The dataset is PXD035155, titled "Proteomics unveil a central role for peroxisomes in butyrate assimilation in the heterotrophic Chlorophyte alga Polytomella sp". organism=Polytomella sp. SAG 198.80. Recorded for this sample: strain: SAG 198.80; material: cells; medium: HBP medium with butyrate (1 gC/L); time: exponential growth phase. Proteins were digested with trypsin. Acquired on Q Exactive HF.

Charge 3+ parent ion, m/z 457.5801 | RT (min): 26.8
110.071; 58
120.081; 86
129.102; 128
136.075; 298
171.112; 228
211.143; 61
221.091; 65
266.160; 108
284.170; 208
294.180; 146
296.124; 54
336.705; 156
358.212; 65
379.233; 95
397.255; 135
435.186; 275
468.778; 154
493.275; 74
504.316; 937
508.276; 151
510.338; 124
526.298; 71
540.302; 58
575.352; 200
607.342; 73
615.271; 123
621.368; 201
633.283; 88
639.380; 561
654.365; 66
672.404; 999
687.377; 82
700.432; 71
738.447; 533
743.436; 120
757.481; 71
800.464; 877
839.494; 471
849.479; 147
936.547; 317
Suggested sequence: YGVDPTVELLHK - secure, 99%
Calculated monoisotopic mass: 1369.7242 Da
Mass error: -4.1 ppm
Share of listed intensity explained: 46%
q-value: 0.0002
Source protein: Uncharacterized protein (PPAR00522_LOCUS13675, A0A7S0YIY4)
Location: 155-166
Order not fixed by the main ion series: Y1-G2, V3-D4, H11-K12
Marked peaks:
110.071; 58 "imm(H)"
120.081; 86 "unknown"
129.102; 128 "y1-H2O"
136.075; 298 "imm(Y)"
171.112; 228 "unknown"
211.143; 61 "unknown"
221.091; 65 "b2"
266.160; 108 "y2-H2O"
284.170; 208 "y2"
294.180; 146 "unknown"
296.124; 54 "unknown"
336.705; 156 "unknown"
358.212; 65 "unknown"
379.233; 95 "unknown"
397.255; 135 "y3"
435.186; 275 "b4"
468.778; 154 "y8^2+"
493.275; 74 "internal ELLH"
504.316; 937 "unknown"
508.276; 151 "unknown"
510.338; 124 "y4"
526.298; 71 "unknown"
540.302; 58 "internal PTVEL"
575.352; 200 "unknown"
607.342; 73 "unknown"
615.271; 123 "b6-H2O"
621.368; 201 "y5-H2O"
633.283; 88 "b6"
639.380; 561 "y5"
654.365; 66 "unknown"
672.404; 999 "unknown"
687.377; 82 "unknown"
700.432; 71 "unknown"
738.447; 533 "y6"
743.436; 120 "unknown"
757.481; 71 "unknown"
800.464; 877 "unknown"
839.494; 471 "y7"
849.479; 147 "unknown"
936.547; 317 "y8"
Further peaks fit a co-eluting peptide: IGAPAPLFK, 2+, precursor 457.28. Ions: b2 171.112, y2 294.180, y4 504.316, y5 575.352, y6 672.404, y8 800.464